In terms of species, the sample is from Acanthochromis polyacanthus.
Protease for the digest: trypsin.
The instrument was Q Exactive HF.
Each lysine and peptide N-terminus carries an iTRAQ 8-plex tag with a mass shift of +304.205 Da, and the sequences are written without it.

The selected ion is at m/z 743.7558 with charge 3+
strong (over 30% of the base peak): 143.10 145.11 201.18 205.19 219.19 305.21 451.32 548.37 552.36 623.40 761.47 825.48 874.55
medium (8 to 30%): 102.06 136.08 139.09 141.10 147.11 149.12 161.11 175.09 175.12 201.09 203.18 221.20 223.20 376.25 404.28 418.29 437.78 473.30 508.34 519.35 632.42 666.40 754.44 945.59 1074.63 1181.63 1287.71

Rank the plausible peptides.
TLLELAEGSSVAMATK
Match probability: 98%

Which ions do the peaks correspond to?
y1+: 451.32
b4+: 761.47
y2+: 552.36
y3+: 623.40
b5+: 874.55
tag ion: 305.21
y5+: 825.48
b6+: 945.59
y4+: 754.44
b3+: 632.42
immonium E: 102.06
b2+: 519.35
b7+: 1074.63
b10-H2O+: 1287.71

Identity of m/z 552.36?
At m/z 552.36 the ion is y2+, which denotes the last 2 residues (TK), charge 1+.

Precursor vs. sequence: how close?
Error -4.1 ppm vs. calculated m/z 743.7589.

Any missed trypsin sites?
Zero.